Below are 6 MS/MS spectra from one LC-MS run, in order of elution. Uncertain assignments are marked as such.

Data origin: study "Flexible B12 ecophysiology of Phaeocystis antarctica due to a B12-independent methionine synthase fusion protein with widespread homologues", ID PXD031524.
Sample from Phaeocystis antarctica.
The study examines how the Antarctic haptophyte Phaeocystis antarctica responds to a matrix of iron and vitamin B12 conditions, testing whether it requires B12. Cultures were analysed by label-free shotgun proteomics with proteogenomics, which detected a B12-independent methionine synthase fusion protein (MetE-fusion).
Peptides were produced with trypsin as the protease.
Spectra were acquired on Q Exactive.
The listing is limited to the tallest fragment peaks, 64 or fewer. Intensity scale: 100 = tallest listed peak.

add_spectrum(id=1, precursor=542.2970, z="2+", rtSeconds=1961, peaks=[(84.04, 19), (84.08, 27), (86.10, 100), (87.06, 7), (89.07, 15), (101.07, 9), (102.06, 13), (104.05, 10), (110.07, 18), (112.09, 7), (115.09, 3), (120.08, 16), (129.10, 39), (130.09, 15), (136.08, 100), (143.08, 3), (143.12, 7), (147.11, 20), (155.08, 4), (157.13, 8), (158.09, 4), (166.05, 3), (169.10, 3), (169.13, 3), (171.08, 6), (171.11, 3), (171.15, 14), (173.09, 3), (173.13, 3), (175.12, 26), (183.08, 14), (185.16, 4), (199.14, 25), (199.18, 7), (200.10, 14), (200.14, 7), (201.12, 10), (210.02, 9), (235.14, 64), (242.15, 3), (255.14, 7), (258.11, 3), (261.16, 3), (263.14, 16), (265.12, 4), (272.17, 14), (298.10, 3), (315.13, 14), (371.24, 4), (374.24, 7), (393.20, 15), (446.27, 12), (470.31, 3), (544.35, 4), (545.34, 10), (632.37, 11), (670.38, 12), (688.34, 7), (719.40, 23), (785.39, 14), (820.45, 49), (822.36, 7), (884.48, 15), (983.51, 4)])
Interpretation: VYTSSVTGLR isolated at M+1 (prob. 99%)
Molecular formula: C47H79N13O16
Residues the ladder does not order: T7-L9
Explained peaks: 86.10 [Imm-L/I] | 112.09 [Imm-R-NH3] | 136.08 [Imm-Y] | 143.12 [internal-GL-CO] | 158.09 [y1-NH3] | 171.11 [internal-GL] | 173.13 [internal-VT-CO] | 175.12 [y1] | 201.12 [internal-VT] | 235.14 [a2] | 263.14 [b2] | 265.12 [internal-YT] | 446.27 [y4] | 545.34 [y5] | 632.37 [y6] | 719.40 [y7] | 820.45 [y8] | 983.51 [y9]

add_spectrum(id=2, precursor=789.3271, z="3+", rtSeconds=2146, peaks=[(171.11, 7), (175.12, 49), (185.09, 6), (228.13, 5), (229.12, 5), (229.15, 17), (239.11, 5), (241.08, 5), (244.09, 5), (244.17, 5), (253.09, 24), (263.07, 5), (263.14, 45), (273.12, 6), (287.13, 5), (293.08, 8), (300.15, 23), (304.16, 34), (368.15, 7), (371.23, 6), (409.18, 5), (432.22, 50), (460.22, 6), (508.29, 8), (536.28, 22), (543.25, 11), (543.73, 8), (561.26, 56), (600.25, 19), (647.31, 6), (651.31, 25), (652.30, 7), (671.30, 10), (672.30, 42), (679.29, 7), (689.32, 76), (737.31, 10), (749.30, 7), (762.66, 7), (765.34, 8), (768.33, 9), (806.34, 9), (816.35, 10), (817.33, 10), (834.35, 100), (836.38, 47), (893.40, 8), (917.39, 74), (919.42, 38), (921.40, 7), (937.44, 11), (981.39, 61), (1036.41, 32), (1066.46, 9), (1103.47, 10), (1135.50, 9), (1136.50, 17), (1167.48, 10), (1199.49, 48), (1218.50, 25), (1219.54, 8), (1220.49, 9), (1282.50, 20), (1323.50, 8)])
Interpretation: IGEVHDGGATM(+15.99)DWM(+31.99)EQEQER (prob. 85%)
Molecular formula: C95H144N28O39S2
Mass error: +0.3 ppm
Residues the ladder does not order: I1-G2, V4-H5, M14-E15
Explained peaks: 171.11 [b2] | 175.12 [y1] | 229.12 [internal-EV] | 253.09 [internal-HD] | 263.07 [internal-M(+15.99)D] | 287.13 [y2-NH3] | 293.08 [internal-M(+31.99)E] | 300.15 [b3] | 304.16 [y2] | 409.18 [internal-VHDG] | 432.22 [y3] | 460.22 [b10-H2O^2] | 508.29 [a5] | 536.28 [b5] | 543.25 [y4-H2O] | 561.26 [y4] | 600.25 [b12^2] | 651.31 [b6] | 671.30 [y5-H2O] | 672.30 [y5-NH3] | 689.32 [y5] | 765.34 [b8] | 836.38 [b9] | 919.42 [b10-H2O] | 937.44 [b10] | 981.39 [y7] | 1066.46 [b11-H2O] | 1135.50 [b12-CH4SO] | 1167.48 [y8] | 1199.49 [b12] | 1282.50 [y9]

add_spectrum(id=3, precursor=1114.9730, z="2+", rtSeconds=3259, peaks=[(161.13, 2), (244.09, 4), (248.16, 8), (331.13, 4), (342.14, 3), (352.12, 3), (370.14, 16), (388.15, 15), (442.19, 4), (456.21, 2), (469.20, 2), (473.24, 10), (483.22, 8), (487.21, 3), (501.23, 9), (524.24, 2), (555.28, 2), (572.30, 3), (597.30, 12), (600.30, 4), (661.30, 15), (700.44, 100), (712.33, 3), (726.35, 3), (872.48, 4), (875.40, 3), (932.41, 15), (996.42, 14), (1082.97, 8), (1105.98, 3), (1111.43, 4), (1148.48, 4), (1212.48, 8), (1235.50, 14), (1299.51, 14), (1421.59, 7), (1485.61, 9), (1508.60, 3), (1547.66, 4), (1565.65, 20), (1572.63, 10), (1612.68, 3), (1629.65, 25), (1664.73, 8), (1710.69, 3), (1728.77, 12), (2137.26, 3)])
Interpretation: unassigned

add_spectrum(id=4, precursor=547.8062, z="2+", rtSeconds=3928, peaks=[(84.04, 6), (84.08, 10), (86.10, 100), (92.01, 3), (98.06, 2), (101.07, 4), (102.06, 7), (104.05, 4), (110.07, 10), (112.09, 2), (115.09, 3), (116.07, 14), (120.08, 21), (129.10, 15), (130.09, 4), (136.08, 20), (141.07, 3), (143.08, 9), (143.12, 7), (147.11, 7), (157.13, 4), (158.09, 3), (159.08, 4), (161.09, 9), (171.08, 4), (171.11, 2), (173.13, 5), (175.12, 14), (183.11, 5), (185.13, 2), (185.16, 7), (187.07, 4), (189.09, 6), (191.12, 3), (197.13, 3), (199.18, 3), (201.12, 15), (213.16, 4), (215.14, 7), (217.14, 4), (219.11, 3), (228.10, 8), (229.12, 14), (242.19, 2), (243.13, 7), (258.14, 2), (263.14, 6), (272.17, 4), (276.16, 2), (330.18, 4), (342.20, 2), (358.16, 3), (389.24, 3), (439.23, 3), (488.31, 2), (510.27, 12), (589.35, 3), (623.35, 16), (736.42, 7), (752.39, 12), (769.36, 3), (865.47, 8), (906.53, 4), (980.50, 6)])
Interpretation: STGIFTVIEK (prob. 98%)
Molecular formula: C50H83N11O16
Mass error: -3.7 ppm
Cleavage: one end was not made by the enzyme
Residues the ladder does not order: S1-T2, G3-I4
Explained peaks: 84.04 [Imm-E-H2O] | 84.08 [Imm-K-NH3] | 86.10 [Imm-L/I] | 102.06 [Imm-E] | 120.08 [Imm-F] | 129.10 [y1-H2O] | 130.09 [y1-NH3] | 147.11 [y1] | 161.09 [a2] | 171.08 [b2-H2O] | 189.09 [b2] | 228.10 [b3-H2O] | 258.14 [y2-H2O] | 276.16 [y2] | 342.20 [internal-VIE] | 389.24 [y3] | 488.31 [y4] | 589.35 [y5] | 736.42 [y6] | 906.53 [y8]

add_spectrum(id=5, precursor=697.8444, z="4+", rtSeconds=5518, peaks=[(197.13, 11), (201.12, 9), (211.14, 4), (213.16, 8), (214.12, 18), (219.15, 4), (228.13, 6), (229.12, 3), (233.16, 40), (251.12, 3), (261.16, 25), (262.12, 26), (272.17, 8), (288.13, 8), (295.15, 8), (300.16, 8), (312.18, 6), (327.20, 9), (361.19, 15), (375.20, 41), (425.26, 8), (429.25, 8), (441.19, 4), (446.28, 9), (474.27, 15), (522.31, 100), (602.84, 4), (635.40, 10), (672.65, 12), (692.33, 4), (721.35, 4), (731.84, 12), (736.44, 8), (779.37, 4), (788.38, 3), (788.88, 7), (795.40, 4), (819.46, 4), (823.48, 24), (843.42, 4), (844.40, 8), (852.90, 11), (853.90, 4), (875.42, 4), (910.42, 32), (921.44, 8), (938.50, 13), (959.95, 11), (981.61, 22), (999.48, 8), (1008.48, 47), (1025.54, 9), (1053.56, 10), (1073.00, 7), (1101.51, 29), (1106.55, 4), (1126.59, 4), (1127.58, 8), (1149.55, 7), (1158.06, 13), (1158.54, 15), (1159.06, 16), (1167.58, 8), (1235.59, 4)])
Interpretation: IFNVLGEPVDELGPC(+57.02)TSDSTLPIHR and a sodium ion in place of a proton (+21.982 Da), position not fixed by the fragments (prob. 90%)
Explained peaks: 197.13 [internal-PV] | 211.14 [internal-LP] | 213.16 [internal-VL] | 214.12 [internal-NV] | 233.16 [a2] | 261.16 [b2] | 262.12 [internal-FN] | 300.16 [internal-LGE] | 312.18 [y2] | 327.20 [internal-NVL] | 361.19 [internal-FNV] | 375.20 [b3] | 425.26 [y3] | 441.19 [internal-EPVD] | 446.28 [a4] | 474.27 [b4] | 522.31 [y4] | 635.40 [y5] | 672.65 [y18^3] | 692.33 [y12^2] | 736.44 [y6] | 823.48 [y7] | 843.42 [y23^3] | 852.90 [y15^2] | 910.42 [y16^2] | 938.50 [y8] | 959.95 [y17^2] | 999.48 [y18-H2O^2] | 1008.48 [y18^2] | 1025.54 [y9] | 1073.00 [y19^2] | 1101.51 [y20^2] | 1126.59 [y10] | 1158.06 [y21^2] | 1235.59 [b11]

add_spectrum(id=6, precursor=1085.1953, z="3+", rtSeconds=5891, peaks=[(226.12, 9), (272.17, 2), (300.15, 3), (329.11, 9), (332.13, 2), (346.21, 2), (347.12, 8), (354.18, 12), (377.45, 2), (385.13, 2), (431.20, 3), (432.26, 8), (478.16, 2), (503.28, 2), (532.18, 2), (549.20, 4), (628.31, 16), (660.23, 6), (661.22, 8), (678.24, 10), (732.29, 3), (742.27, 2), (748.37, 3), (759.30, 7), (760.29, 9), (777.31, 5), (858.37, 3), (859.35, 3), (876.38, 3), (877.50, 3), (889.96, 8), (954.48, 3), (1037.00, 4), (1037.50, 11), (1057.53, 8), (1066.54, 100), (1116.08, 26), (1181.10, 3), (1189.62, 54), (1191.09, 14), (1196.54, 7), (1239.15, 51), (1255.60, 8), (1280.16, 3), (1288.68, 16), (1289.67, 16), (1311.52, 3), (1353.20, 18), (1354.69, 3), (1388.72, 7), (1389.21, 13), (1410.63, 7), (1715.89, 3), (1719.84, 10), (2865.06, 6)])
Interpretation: SNEM(+15.99)AEVVFVPQQPLVVDSFK(+58.01)NC(+57.02)EGLSR (prob. 35%)
Explained peaks: 432.26 [y4] | 478.16 [b4] | 532.18 [b5-NH3] | 549.20 [b5] | 660.23 [b6-H2O] | 661.22 [b6-NH3] | 678.24 [b6] | 759.30 [b7-H2O] | 760.29 [b7-NH3] | 777.31 [b7] | 858.37 [b8-H2O] | 859.35 [b8-NH3] | 876.38 [b8] | 889.96 [y15^2] | 1057.53 [y18-H2O^2] | 1066.54 [y18^2] | 1116.08 [y19^2] | 1181.10 [y20-NH3^2] | 1189.62 [y20^2] | 1239.15 [y21^2] | 1255.60 [y10] | 1280.16 [y22-NH3^2] | 1288.68 [y22^2] | 1353.20 [y23^2] | 1388.72 [y24^2]